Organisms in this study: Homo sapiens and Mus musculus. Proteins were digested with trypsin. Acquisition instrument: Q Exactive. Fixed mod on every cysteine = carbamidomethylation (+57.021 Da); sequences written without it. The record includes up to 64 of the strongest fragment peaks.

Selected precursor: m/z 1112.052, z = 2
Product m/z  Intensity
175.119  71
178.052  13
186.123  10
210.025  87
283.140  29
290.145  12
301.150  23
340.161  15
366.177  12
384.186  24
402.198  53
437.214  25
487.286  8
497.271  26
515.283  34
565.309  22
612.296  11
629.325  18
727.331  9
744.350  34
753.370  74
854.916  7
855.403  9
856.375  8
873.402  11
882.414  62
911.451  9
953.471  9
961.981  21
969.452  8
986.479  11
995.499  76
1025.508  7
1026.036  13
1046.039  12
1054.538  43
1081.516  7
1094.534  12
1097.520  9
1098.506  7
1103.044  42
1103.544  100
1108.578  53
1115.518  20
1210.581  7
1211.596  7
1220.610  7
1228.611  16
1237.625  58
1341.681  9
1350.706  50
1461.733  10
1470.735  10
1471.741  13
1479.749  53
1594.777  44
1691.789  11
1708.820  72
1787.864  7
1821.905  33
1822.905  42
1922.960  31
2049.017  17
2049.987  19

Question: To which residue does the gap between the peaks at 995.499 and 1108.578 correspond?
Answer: The match is leucine or isoleucine (L/I): gap 113.079, residue mass 113.084.

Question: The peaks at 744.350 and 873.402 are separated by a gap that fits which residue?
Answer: The gap is 129.052, which matches glutamate (E), residue mass 129.043.

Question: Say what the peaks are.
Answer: 175.119 y1 +R; 290.145 y2 +D; 437.214 y3 +F; 565.309 y4 +K; 753.370 y6 +GM; 882.414 y7 +E; 995.499 y8 +I; 1108.578 y9 +I; 1237.625 y10 +E; 1350.706 y11 +L; 1479.749 y12 +E; 1594.777 y13 +D; 1708.820 y14 +N; 854.916 y14++; 1821.905 y15 +L; 911.451 y15++; 1922.960 y16 +T; 961.981 y16++; 1026.036 y17++ +K; 1054.538 y18++ +G; 301.150 b3 +DGK; 402.198 b4 +T; 515.283 b5 +L; 629.325 b6 +N; 744.350 b7 +D; 873.402 b8 +E; 986.479 b9 +L; 1115.518 b10 +E; 1228.611 b11 +I; 1341.681 b12 +I; 1470.735 b13 +E; 1461.733 y12-H2O; 1691.789 y14-NH3; 953.471 y16-NH3++; 283.140 b3-H2O; 384.186 b4-H2O; 497.271 b5-H2O; 612.296 b6-NH3; 727.331 b7-NH3; 856.375 b8-NH3; 969.452 b9-NH3; 1097.520 b10-H2O; 487.286 a5; 1103.044 parent-H2O++; 1103.544 parent-NH3++; 186.123 internal-GK; 1471.741 b13 13C; 1822.905 y15 13C

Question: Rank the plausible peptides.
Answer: DGKTLNDELEIIEGMKFDR
Reliability: secure, 99%

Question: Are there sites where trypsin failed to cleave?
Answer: Missed after K3 and K16; count 2.